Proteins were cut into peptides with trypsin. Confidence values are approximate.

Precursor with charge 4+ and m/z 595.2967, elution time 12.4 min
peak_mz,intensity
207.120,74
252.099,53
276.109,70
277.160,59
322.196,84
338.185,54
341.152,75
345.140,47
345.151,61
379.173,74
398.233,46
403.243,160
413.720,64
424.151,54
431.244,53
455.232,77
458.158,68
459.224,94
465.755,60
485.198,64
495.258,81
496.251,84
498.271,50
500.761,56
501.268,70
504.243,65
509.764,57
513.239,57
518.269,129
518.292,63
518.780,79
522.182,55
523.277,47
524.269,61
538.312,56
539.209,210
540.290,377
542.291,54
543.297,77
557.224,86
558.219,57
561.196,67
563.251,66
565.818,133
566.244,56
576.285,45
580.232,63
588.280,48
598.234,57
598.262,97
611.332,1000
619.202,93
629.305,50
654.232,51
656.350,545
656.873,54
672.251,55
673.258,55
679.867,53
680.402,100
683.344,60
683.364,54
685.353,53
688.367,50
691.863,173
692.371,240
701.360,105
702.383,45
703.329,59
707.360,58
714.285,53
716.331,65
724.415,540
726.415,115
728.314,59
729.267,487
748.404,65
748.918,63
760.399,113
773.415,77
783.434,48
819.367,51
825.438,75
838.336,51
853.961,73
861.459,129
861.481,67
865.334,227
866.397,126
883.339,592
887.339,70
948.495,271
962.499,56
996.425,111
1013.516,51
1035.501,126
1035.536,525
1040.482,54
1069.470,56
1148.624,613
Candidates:
1. DPDQTDGPGLAYLSSHIAHVER (very high)
PTMs: none; Mass error: +11.7 ppm; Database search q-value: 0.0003; Stretches of unproven order: D1-T5, P8-G9, H19-R22
Identified fragments:
611.332 y5
1148.624 y10
883.339 b9
656.350 y11++
724.415 y6
1035.536 y9
729.267 b7
540.290 y4
948.495 y8
865.334 b9-H2O
539.209 b5-H2O
691.863 y12++
518.269 y9++
861.459 y7
996.425 b10
557.224 b5
825.438 y15++
853.961 y16++
748.404 y13++
683.344 y12-NH3++
465.755 y8-H2O++
509.764 y9-NH3++
672.251 b6
338.185 internal-SHI
431.244 y7++
654.232 b6-H2O
819.367 b16-NH3++
345.140 internal-DQT